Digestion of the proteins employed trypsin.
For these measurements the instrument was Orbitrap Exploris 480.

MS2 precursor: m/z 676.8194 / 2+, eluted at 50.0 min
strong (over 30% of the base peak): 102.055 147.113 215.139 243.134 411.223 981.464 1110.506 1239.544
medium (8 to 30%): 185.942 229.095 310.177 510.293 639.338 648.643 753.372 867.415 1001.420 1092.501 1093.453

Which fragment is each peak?
y1: 147.11
y2: 310.18
y3: 411.22
y4: 510.29
y5: 639.34
y6: 753.37
y7: 867.42
y8: 981.46
y9: 1110.51
y10: 1239.54
b2: 243.13
y9-H2O: 1092.50
a2: 215.14
internal-NN: 229.10
immonium E: 102.06

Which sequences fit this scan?
LEENNNEVTYK
How sure: 0.99
Runners-up: none close

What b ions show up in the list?
b2.

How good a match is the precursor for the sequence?
Calculated m/z: 676.8201; error: -1.0 ppm.